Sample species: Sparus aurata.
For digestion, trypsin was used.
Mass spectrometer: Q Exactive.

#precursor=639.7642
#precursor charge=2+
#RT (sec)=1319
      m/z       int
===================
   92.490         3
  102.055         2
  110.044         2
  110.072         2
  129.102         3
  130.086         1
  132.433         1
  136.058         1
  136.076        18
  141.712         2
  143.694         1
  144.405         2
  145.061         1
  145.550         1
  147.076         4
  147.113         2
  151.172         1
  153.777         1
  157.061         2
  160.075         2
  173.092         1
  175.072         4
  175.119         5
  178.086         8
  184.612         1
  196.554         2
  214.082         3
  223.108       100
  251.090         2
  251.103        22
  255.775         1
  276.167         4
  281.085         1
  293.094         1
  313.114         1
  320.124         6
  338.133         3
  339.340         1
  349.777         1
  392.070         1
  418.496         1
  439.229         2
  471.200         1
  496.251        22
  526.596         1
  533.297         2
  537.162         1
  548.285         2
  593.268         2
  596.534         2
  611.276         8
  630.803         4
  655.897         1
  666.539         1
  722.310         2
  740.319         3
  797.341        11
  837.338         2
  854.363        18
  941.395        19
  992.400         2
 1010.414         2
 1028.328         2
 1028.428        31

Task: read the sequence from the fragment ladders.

Given a precursor m/z of 639.7642 and a charge of 2+, the neutral mass equals 1277.514 Da.

y fragments, read from the C-terminus, starting with one water and one proton (19.018):
y1 175.119: +156.101 = R
y2 276.167: +101.048 = T
y3 439.229: +163.062 = Y
y4 496.251: +57.022 = G
y5 611.276: +115.025 = D
y6 740.319: +129.043 = E
y7 797.341: +57.022 = G
y8 854.363: +57.022 = G
y9 941.395: +87.032 = S
y10 1028.428: +87.033 = S
Going from the last y ion to the whole peptide (MH+): 250.09 = a gap consistent with S + Y

With a proton (1.007) as the starting point, the b ladder from the N-terminus reads:
b2 251.103: +250.096 = a gap consistent with S + Y
b3 338.133: +87.030 = S

Reading, N- to C-terminus: <gap 250.096>SSGGEDGYTR (unresolved stretches are given as masses).

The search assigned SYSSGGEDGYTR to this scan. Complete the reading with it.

SY accounts for the 250.096 gap (calc. 250.095).
Peptide mass: 1277.516 Da (calculated).

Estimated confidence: secure
Peak assignments:
* 102.055 = imm. E
* 136.076 = imm. Y
* 145.061 = int(SG)
* 147.076 = int(SS-CO)
* 157.061 = int(SS-H2O)
* 175.072 = int(SS)
* 175.119 = y1
* 223.108 = a2
* 251.103 = b2
* 276.167 = y2
* 320.124 = b3-H2O
* 338.133 = b3
* 439.229 = y3
* 471.200 = y9 2+
* 496.251 = y4
* 593.268 = y5-H2O
* 611.276 = y5
* 722.310 = y6-H2O
* 740.319 = y6
* 797.341 = y7
* 837.338 = y8-NH3
* 854.363 = y8
* 941.395 = y9
* 1010.414 = y10-H2O
* 1028.428 = y10